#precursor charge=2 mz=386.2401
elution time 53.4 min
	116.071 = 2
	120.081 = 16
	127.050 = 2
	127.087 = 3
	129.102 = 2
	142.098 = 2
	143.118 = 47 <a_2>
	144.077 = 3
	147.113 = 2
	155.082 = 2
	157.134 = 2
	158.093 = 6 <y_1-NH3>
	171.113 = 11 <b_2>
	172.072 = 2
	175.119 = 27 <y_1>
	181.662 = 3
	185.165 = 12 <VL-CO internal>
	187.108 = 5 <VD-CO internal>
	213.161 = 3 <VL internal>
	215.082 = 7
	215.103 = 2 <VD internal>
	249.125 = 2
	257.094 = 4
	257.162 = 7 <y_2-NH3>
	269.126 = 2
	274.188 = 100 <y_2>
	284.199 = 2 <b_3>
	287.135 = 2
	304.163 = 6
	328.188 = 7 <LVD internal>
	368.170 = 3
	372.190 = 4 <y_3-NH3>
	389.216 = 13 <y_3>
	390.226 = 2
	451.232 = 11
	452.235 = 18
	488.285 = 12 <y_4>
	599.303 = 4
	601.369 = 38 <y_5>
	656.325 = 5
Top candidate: AVLVDVR 99%
PTMs: none | Theoretical neutral mass: 770.4650 Da | Precursor error: +0.8 ppm | Share of listed intensity explained: 74% | Cleavages seen: 5 of 6 | Protein match: Conserved protein (Rv0390, P95198) | Species: Mycobacterium tuberculosis | Observed mass: 770.466 Da | Residues whose order the peaks leave open: A1-V2

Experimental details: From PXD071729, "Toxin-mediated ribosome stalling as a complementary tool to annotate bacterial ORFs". Organism(s): Mycobacterium tuberculosis H37Rv. The protease used was trypsin. Instrument used: Orbitrap Eclipse.